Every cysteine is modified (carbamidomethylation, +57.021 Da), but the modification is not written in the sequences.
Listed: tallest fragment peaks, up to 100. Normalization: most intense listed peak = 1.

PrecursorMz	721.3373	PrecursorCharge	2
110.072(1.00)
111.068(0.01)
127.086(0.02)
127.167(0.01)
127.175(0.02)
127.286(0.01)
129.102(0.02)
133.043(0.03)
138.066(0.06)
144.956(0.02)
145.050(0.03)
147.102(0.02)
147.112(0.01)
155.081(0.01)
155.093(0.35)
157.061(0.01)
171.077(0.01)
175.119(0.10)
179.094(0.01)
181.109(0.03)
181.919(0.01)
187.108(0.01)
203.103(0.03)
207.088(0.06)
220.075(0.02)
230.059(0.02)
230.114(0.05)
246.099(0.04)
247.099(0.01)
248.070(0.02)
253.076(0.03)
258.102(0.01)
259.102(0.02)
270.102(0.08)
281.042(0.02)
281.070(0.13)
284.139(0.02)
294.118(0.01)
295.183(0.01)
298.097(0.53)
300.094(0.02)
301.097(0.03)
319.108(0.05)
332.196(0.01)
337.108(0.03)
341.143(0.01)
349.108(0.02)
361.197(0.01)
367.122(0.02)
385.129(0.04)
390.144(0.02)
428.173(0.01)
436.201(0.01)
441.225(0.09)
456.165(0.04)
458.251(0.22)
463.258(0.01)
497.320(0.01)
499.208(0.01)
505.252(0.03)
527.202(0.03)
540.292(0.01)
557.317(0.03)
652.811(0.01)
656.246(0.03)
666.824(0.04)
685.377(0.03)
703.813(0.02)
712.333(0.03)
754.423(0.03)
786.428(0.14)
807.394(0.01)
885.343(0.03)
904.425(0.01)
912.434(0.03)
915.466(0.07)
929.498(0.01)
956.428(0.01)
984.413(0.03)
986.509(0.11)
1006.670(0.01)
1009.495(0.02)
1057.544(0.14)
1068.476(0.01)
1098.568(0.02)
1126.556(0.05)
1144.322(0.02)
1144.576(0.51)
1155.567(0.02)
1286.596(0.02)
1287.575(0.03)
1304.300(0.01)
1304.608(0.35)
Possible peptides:
1. HCSAAETQVPWR (0.99)
Formula: C61H92N20O19S
Calculated mass: 1440.6568 Da
Precursor mass error: +2.2 ppm
Share of listed intensity explained: 73%
Bonds covered: 11 of 11
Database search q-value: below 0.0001
From protein: SAM domain-containing protein (CHLRE_16g687966v5, A0A2K3CW66)
Location: 447-458
Protein's organism: Chlamydomonas reinhardtii
Observed mass: 1440.660 Da
Stretches of unproven order: none
Labelled peaks: y1 (175.119), y2 (361.197), y3 (458.251), y4 (557.317), y5 (685.377), y6 (786.428), y7 (915.466), y8 (986.509), y9 (1057.544), y10 (1144.576), y11 (1304.608), y11 2+ (652.811), b2 (298.097), b3 (385.129), b4 (456.165), b5 (527.202), b6 (656.246), b8 (885.343), b9 (984.413), y3-NH3 (441.225), y4-NH3 (540.292), y10-H2O (1126.556), y11-H2O (1286.596), y11-NH3 (1287.575), b3-H2O (367.122), a2 (270.102), a4 (428.173), a5 (499.208), a9 (956.428), precursor-H2O 2+ (712.333), int. CS-CO (220.075), int. CS-H2O (230.059), int. TQ (230.114), int. CS (248.070), int. PW (284.139), int. CSA-H2O (301.097), int. CSA (319.108), int. CSAA (390.144), imm. H (110.072), imm. C(cam) (133.043)

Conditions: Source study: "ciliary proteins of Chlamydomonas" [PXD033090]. Origin (species): Chlamydomonas reinhardtii. Experimental condition: strain: 21gr (CC-1690, mt+); genotype: wild type; material: cilia. The proteins underwent trypsin digestion. The mass spectrometer used was Q Exactive HF, with HCD as the fragmentation method.